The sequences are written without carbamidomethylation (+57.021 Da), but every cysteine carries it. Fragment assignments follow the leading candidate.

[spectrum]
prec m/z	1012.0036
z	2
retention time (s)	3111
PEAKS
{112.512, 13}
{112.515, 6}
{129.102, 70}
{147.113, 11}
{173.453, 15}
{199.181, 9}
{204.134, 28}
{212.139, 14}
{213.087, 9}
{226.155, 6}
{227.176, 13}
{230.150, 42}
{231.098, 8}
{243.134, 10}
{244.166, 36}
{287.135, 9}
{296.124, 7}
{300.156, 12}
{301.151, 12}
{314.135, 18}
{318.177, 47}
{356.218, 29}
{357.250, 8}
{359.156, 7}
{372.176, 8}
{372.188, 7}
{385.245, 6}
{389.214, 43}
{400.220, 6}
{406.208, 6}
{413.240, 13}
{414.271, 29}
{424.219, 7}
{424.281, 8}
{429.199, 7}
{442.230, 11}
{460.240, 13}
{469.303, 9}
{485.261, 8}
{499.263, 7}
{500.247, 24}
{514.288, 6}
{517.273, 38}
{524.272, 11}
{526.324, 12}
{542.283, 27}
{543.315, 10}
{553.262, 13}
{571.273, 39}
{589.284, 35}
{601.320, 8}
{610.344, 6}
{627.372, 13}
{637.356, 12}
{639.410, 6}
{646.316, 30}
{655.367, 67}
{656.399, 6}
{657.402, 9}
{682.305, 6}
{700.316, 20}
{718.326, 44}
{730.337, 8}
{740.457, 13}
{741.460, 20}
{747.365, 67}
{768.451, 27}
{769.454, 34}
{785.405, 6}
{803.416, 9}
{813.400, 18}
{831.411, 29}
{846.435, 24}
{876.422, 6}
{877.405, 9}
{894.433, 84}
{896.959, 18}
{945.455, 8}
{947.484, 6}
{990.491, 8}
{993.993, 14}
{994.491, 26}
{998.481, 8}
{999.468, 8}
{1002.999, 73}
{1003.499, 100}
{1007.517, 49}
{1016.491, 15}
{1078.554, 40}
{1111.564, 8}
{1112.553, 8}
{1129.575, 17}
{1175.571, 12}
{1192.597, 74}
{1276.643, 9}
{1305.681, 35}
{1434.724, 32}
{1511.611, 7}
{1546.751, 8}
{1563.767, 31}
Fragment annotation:
129.102,y1-H2O
147.113,y1
204.134,y2
212.139,int. TK-H2O
213.087,b2-H2O
230.150,int. TK
231.098,b2
243.134,int. EI
301.151,y3-NH3
314.135,b3-H2O
318.177,y3
359.156,int. TEQ
372.176,int. EEI
372.188,y4-NH3
389.214,y4
442.230,b4-H2O
460.240,b4
500.247,y5-NH3
517.273,y5
571.273,b5-H2O
589.284,b5
646.316,y6
700.316,b6-H2O
718.326,b6
730.337,y7-NH3
747.365,y7
803.416,a7
813.400,b7-H2O
831.411,b7
846.435,y15^2
876.422,y8-H2O
877.405,y8-NH3
894.433,y8
896.959,y16^2
945.455,b8
947.484,y17^2
990.491,y9-NH3
998.481,b9-H2O
999.468,b9-NH3
1002.999,prec-H2O^2
1003.499,prec-NH3^2
1007.517,y9
1016.491,b9
1078.554,y10
1111.564,b10-H2O
1112.553,b10-NH3
1129.575,b10
1175.571,y11-NH3
1192.597,y11
1276.643,b11
1305.681,y12
1434.724,y13
1546.751,y14-NH3
1563.767,y14
Candidate sequences:
  ETTKEEINALFTEQANGK | 0.99
Modifications: none
Precursor error: +1.0 ppm
Bond coverage: 17 of 17
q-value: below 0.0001
Protein: Glyceraldehyde-3-phosphate dehydrogenase (gapA, A0AA86AL51)
Residues: 251-268
Precursor neutral mass: 2021.993 Da
Stretches of unproven order: none

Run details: Species listed for the study: Sulfurospirillum multivorans and Sulfurospirillum cavolei NBRC 109482. Experimental condition: material: cells; extract: crude extract, short SDS gel cleanup. The protease used was trypsin. Instrument: Orbitrap Fusion; fragmentation: HCD.